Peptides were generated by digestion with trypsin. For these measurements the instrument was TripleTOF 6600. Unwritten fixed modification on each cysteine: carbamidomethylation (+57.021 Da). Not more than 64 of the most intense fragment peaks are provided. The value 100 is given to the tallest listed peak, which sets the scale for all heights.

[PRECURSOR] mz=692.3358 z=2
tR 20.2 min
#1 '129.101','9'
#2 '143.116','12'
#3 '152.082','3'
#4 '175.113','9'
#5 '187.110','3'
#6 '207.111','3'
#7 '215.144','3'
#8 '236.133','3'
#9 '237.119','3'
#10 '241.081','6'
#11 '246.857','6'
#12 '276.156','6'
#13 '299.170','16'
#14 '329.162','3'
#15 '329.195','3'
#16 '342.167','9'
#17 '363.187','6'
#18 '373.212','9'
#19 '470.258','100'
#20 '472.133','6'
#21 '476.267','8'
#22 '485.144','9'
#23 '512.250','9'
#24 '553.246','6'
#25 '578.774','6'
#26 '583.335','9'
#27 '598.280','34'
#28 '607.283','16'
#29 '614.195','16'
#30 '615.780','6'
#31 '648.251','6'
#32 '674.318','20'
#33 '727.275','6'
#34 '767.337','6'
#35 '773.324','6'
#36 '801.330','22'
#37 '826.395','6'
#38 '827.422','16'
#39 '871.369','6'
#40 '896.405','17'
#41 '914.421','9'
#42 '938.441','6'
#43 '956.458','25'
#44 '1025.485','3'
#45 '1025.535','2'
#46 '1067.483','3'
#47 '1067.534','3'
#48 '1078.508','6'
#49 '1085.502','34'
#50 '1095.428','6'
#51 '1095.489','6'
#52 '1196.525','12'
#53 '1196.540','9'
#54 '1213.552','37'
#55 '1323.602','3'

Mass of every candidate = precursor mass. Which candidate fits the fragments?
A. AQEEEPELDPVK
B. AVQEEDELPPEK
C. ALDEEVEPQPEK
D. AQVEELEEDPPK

Best fit: B
The counts of b and y ions that match are 0 for A, 12 for B, 2 for C and 4 for D.

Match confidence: 0.99
Fragment assignments: a2+ 143.116; y2+ 276.156; b3+ 299.170; y3+ 373.212; y4+ 470.258; y5+ 583.335; y10-H2O++ 598.280; y10++ 607.283; b7+ 801.330; y7+ 827.422; b8-H2O+ 896.405; b8+ 914.421; y8-H2O+ 938.441; y8+ 956.458; y9-H2O+ 1067.483; y9+ 1085.502; y10-NH3+ 1196.525; y10+ 1213.552